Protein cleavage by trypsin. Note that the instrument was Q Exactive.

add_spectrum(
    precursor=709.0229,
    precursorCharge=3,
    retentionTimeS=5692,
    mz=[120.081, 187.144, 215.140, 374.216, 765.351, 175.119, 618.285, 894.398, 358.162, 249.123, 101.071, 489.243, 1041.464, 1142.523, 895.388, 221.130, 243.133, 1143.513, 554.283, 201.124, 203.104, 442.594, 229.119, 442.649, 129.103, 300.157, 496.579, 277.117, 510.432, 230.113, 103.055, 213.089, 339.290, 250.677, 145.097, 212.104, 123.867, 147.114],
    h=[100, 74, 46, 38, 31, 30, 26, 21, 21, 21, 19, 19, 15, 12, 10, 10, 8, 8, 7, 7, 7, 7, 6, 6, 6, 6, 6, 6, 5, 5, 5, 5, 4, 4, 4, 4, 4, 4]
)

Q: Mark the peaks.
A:
175.119,y1
374.216,y3
489.243,y4
618.285,y5
765.351,y6
894.398,y7
1041.464,y8
1142.523,y9
215.140,b2
554.283,b5-H2O
187.144,a2
201.124,internal-DI-CO
212.104,internal-QT-H2O
221.130,internal-TF-CO
229.119,internal-DI
230.113,internal-QT
243.133,internal-LE
249.123,internal-TF
277.117,internal-FE
300.157,internal-DIA
358.162,internal-LED
101.071,immonium Q
120.081,immonium F

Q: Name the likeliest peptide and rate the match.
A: TLLEDIAVQTFEFEDAQR
Confidence: 0.99